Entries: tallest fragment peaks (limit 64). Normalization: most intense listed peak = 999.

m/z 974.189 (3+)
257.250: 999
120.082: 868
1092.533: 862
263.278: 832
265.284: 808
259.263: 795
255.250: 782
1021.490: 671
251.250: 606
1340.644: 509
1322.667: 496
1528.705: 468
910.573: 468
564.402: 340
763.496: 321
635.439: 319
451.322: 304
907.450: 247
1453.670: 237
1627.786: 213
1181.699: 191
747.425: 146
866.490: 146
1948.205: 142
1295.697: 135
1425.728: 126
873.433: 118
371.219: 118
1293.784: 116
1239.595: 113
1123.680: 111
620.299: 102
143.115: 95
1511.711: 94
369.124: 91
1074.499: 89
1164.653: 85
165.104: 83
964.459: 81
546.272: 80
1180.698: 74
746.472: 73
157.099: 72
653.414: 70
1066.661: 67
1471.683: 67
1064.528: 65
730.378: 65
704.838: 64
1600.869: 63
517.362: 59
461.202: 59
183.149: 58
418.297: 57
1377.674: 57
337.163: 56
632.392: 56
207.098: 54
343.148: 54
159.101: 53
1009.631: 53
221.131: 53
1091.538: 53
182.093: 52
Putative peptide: [TMTpro]-IVDDC[Carbamidomethyl]GGAFTMGVIGGGVFQAIK[TMTpro] - 99%
Formula: C118[13C]14H212N28[15N]4O37S2
Calculated monoisotopic mass: 2919.5484 Da
Measured neutral mass: 2919.545 Da
Residues whose order the peaks leave open: none
Ions assigned: 451.322 y1+; 564.402 y2+; 635.439 y3+; 763.496 y4+; 910.573 y5+; 1009.631 y6+; 1066.661 y7+; 1123.680 y8+; 1180.698 y9+; 1293.784 y10+; 418.297 b1+; 517.362 b2+; 632.392 b3+; 747.425 b4+; 907.450 b5+; 964.459 b6+; 1021.490 b7+; 1092.533 b8+; 1239.595 b9+; 1340.644 b10+; 1471.683 b11+; 1528.705 b12+; 1627.786 b13+; 746.472 y4-NH3+; 1453.670 b11-H2O+; 1064.528 a8+; 120.082 imm F

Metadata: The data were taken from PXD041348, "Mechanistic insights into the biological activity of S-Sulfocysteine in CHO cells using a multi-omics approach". The sample was prepared from Cricetulus griseus. Conditions of this sample: run type: fraction series; strain: CHO-K1 GS; material: cells; extract: tryptic peptides, high pH reversed-phase fraction; fraction: fraction 4. Digested with trypsin. The mass spectrometer used for acquisition was timsTOF Pro.